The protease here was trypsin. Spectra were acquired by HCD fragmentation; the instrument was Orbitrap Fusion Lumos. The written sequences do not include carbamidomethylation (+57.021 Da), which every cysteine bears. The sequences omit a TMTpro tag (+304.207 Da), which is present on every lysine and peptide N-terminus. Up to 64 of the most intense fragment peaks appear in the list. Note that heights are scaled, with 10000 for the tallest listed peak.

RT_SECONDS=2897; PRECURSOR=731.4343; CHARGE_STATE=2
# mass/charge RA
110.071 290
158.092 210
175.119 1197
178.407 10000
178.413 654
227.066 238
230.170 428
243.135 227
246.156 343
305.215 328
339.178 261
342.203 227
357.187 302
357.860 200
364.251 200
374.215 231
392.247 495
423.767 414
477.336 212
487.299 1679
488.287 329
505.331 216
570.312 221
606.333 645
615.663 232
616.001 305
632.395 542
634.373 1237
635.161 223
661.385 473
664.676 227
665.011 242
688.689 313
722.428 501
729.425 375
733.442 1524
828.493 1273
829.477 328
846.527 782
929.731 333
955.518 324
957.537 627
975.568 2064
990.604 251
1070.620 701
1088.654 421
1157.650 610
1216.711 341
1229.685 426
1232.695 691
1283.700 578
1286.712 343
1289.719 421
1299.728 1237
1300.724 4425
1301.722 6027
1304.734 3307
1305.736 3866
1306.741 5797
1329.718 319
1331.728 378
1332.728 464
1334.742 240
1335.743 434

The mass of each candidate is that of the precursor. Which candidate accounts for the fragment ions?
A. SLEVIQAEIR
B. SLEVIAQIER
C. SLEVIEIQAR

SLEVIEIQAR, candidate C. The b and y ion matches total 11 for A, 10 for B and 16 for C.

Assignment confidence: confident, 99%
Labelled peaks: y1 175.119; y2 246.156; y3 374.215; y4 487.299; y6 729.425; y7 828.493; y8 957.537; y9 1070.620; b1 392.247; b2 505.331; b3 634.373; b4 733.442; b5 846.527; b6 975.568; b7 1088.654; b8 1216.711; y1-NH3 158.092; y3-NH3 357.187; a1 364.251; a2 477.336; parent-H2O(2+) 722.428; int(LEV) 342.203; intact tag 305.215